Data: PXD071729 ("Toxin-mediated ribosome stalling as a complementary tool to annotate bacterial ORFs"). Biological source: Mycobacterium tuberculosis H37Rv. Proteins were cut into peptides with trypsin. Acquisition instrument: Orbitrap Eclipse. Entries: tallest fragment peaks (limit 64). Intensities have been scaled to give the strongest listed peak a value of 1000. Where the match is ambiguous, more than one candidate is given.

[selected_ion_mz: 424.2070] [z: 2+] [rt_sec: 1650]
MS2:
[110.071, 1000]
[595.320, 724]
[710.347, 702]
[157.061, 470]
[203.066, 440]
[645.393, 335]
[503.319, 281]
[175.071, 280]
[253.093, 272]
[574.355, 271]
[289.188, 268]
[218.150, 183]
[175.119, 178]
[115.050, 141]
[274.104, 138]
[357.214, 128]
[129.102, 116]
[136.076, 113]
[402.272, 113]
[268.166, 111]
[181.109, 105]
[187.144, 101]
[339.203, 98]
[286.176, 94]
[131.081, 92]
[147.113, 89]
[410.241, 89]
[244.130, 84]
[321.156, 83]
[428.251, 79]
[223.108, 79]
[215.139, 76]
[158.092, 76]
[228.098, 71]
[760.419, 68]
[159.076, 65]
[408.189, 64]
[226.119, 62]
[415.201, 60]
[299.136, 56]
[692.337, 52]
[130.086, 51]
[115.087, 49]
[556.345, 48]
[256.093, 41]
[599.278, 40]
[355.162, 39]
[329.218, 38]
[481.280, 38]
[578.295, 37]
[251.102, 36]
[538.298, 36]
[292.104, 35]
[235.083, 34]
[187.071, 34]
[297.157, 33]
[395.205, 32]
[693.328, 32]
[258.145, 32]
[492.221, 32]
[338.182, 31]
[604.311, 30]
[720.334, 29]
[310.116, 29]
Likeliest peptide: HDGLSYR
Confidence: high, 99%
Mods: none
Source protein: Probable conserved membrane protein (Rv0227c, P96409)
Species: Mycobacterium tuberculosis
Interpreted peaks:
y1 175.119
y2 338.182
y4 538.298
y5 595.320
y6 710.347
b2 253.093
b3 310.116
y1-NH3 158.092
y2-NH3 321.156
y3-NH3 408.189
y5-NH3 578.295
y6-H2O 692.337
b2-H2O 235.083
b3-H2O 292.104
b5-H2O 492.221
parent-H2O++ 415.201
internal-SY-CO 223.108
internal-SY 251.102
internal-GLS 258.145
immonium H 110.071
immonium Y 136.076
Likely co-fragmented peptide: SDAATLAAK [z=2] - y1 147.113, b2 203.066, y2 218.150, b3 274.104, y3 289.188, y4 402.272, y5 503.319, y6 574.355, y7 645.393, y8 760.419